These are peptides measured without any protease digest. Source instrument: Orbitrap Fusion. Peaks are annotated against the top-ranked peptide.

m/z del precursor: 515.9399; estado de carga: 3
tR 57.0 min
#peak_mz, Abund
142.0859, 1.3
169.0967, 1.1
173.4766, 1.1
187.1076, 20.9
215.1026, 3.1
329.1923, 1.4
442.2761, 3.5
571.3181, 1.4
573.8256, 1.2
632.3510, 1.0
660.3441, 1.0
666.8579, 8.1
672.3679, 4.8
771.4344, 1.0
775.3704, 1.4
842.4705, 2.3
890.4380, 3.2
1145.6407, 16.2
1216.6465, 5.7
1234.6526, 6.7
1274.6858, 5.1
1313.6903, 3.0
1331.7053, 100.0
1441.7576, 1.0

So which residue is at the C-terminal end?
Proline (P)

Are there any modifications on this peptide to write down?
No, nothing to report.

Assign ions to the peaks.
329.1923 y3, 442.2761 y4, 571.3181 y5, 672.3679 y6, 771.4344 y7, 842.4705 y8, 1145.6407 y10, 1274.6858 y11, 1331.7053 y12, 215.1026 b2, 775.3704 b7, 1313.6903 y12-H2O, 187.1076 a2

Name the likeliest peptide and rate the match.
DVGEFRAVTELGRP, 0.99